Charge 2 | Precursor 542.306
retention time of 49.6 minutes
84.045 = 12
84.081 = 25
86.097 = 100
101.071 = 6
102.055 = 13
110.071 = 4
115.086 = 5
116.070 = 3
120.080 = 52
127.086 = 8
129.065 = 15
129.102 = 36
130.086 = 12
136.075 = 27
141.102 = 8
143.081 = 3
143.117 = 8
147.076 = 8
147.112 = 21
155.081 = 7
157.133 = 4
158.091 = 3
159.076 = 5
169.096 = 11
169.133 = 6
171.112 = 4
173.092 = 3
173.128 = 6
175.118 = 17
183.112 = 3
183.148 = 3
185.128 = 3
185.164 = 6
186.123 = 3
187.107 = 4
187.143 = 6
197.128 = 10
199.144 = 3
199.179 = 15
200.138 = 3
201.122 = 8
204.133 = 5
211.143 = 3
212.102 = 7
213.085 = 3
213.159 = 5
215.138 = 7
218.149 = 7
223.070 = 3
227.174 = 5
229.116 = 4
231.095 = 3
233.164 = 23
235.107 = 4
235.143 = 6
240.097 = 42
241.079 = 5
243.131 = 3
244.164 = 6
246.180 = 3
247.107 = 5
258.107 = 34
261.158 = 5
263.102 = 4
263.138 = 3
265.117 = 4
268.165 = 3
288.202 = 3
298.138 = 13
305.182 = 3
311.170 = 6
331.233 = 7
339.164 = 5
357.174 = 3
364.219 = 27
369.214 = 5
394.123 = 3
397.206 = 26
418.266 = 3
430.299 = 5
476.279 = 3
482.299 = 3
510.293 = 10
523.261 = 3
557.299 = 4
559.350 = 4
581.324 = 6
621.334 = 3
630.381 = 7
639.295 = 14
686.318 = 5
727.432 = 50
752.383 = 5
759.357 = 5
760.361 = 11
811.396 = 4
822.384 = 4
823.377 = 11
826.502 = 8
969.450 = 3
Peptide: EQVPAEVIAK - 99%
Modifications: none
Chemical formula: C48H82N12O16
Calculated mass: 1082.5972 Da
Neutral mass: 1082.597 Da
Order taken from the database: E1-Q2
Annotated peaks:
imm(L/I): 86.097
y7: 727.432
b2-H2O: 240.097
y1-H2O: 129.102
b2: 258.107
y7^2: 364.219
int VPAE: 397.206
imm(K-NH3): 84.081
y1: 147.112
int PAE: 298.138
a1: 102.055
y1-NH3: 130.086
imm(E-H2O): 84.045
int PAEVI: 510.293
y8: 826.502
y2-NH3: 201.122
y3: 331.233
y6: 630.381
y2: 218.149
imm(Q): 101.071
int PAEVIA: 581.324
y4: 430.299
b3-H2O: 339.164
b2-NH3: 241.079
y5: 559.350
y2-H2O: 200.138
b3: 357.174
int VPA: 268.165

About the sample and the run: Enzymatic digestion was performed using trypsin. Setup: Q Exactive Plus, HCD.